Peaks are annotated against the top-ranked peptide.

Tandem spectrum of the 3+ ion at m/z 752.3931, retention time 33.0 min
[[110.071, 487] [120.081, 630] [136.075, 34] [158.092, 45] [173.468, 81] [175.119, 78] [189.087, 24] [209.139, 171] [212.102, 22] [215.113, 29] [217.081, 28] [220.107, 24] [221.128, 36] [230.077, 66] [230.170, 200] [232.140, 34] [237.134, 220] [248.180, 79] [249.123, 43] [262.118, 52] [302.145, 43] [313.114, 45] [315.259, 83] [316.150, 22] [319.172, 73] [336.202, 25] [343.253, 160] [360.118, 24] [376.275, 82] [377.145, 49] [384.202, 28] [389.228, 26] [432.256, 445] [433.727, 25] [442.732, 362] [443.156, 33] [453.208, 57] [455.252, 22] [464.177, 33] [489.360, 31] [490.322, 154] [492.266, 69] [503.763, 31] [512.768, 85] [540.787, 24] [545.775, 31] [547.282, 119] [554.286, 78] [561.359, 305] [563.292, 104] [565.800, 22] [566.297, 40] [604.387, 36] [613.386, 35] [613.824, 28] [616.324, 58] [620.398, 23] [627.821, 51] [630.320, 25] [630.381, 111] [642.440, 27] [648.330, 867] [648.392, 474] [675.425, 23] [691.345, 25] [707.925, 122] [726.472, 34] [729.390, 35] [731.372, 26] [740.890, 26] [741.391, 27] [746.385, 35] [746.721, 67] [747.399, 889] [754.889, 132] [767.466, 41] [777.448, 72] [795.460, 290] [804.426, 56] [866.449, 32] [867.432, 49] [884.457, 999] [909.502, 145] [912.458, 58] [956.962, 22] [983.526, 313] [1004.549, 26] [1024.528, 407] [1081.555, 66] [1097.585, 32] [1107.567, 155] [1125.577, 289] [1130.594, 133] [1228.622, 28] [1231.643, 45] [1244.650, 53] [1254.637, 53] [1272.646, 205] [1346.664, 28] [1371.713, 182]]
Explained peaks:
- 175.119: y1 +R
- 232.140: y2 +G
- 319.172: y3 +S
- 432.256: y4 +L
- 547.282: y5 +D
- 648.330: y6 +T
- 747.399: y7 +V
- 884.457: y8 +H
- 442.732: y8^2
- 983.526: y9 +V
- 492.266: y9^2
- 1130.594: y10 +F
- 565.800: y10^2
- 1231.643: y11 +T
- 616.324: y11^2
- 1346.664: y12 +D
- 956.962: y17^2
- 343.253: b1 +[TMT6plex]-I
- 490.322: b2 +F
- 561.359: b3 +A
- 648.392: b4 +S
- 795.460: b5 +F
- 909.502: b6 +N
- 1024.528: b7 +D
- 1125.577: b8 +T
- 1272.646: b9 +F
- 1371.713: b10 +V
- 754.889: b11^2 +H
- 804.426: b12^2 +V
- 912.458: b14^2 +TD
- 158.092: y1-NH3
- 215.113: y2-NH3
- 302.145: y3-NH3
- 630.320: y6-H2O
- 729.390: y7-H2O
- 866.449: y8-H2O
- 867.432: y8-NH3
- 433.727: y8-H2O^2
- 630.381: b4-H2O
- 777.448: b5-H2O
- 1107.567: b8-H2O
- 1254.637: b9-H2O
- 315.259: a1
- 620.398: a4
- 767.466: a5
- 1097.585: a8
- 1244.650: a9
- 746.385: prec-H2O^3
- 746.721: prec-NH3^3
- 189.087: int(DT-CO)
- 209.139: int(VH-CO)
- 217.081: int(DT)
- 221.128: int(TF-CO)
- 230.077: int(ND)
- 237.134: int(VH)
- 249.123: int(TF)
- 262.118: int(FN)
- 316.150: int(VTD)
- 336.202: int(VHV)
- 377.145: int(FND)
- 384.202: int(FVH)
- 453.208: int(HVTD)
- 464.177: int(SFND)
- 110.071: H immonium
- 120.081: F immonium
- 230.170: whole tag
Best hit: [TMT6plex]-IFASFNDTFVHVTDLSGR (almost certain)
Modified residues: a TMT 6/10/11-plex tag on the N-terminus
Monoisotopic mass: 2254.1585 Da
Error: -0.5 ppm
Matched intensity: 88%

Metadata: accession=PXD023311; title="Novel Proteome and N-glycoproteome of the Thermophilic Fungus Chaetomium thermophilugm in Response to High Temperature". The sample analysed here came from Thermochaetoides thermophila. Sample conditions: strain: CGMCC 3.17990; material: mycelium; medium: CCM medium; time: 3 days growth; temperature: 30, 50 and 55 °C mixed in one TMT set; fraction: 18. Proteins were proteolysed with trypsin. Instrument: Q Exactive Plus (fragmentation by HCD).